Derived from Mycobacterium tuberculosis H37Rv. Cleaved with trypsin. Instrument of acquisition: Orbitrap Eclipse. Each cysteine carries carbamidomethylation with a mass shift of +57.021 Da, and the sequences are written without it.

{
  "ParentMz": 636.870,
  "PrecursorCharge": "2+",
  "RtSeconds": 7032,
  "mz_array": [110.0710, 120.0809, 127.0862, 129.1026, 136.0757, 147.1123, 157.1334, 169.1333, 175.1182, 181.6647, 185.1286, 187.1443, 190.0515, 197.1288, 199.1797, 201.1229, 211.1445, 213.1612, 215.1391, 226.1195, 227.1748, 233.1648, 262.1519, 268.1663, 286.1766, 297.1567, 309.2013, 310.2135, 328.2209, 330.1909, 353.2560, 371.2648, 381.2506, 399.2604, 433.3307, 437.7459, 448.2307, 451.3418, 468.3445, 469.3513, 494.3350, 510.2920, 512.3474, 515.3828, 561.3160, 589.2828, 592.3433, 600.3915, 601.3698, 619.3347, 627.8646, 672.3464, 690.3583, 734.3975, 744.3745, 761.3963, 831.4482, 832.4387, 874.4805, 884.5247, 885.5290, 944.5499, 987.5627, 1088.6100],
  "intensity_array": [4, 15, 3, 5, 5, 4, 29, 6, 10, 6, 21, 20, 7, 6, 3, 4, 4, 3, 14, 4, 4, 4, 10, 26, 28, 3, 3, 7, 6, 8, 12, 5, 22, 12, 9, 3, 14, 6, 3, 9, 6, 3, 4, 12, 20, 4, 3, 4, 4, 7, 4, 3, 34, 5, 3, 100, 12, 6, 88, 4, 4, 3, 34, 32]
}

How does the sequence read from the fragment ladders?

The neutral mass of the precursor (m/z 636.870, 2+) is 1271.725 Da.

y ions in order from the C-terminus, measured from water plus a proton (19.018):
y1 175.1182: +156.1004 = R
y2 262.1519: +87.0337 = S
y3 448.2307: +186.0788 = W
y4 561.3160: +113.0853 = L/I
y5 690.3583: +129.0423 = E
y6 761.3963: +71.0380 = A
y7 874.4805: +113.0842 = L/I
y8 987.5627: +113.0822 = L/I
y9 1088.6100: +101.0473 = T
Beyond the last y ion, up to the whole peptide (MH+): 184.12 = possibly A + L/I (order not shown)

The b-ion series, read from the N-terminus, with a start of 1.007 (one proton):
b2 185.1286: +184.1213 = possibly A + L/I (order not shown)
b3 286.1766: +101.0480 = T
b4 399.2604: +113.0838 = L/I
b5 512.3474: +113.0870 = L/I

What the steps support is {184.1213}TLLAELWSR; they leave the rest open. I and L are not distinguished.

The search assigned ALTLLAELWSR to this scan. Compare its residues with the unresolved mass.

184.1213 = AL (calculated 184.121)
Total: 1271.724 Da calculated, 1271.725 Da from the precursor.

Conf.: confident
What each peak is: 175.1182 -> y1, 262.1519 -> y2, 448.2307 -> y3, 561.3160 -> y4, 690.3583 -> y5, 761.3963 -> y6, 874.4805 -> y7, 437.7459 -> y7++, 987.5627 -> y8, 1088.6100 -> y9, 185.1286 -> b2, 286.1766 -> b3, 399.2604 -> b4, 512.3474 -> b5, 672.3464 -> y5-H2O, 744.3745 -> y6-NH3, 592.3433 -> y10-H2O++, 268.1663 -> b3-H2O, 381.2506 -> b4-H2O, 494.3350 -> b5-H2O, 157.1334 -> a2, 371.2648 -> a4, 627.8646 -> p-H2O++, 187.1443 -> int LT-CO, 197.1288 -> int LT-H2O, 199.1797 -> int LL-CO, 215.1391 -> int LT, 227.1748 -> int LL, 310.2135 -> int LTL-H2O, 328.2209 -> int LTL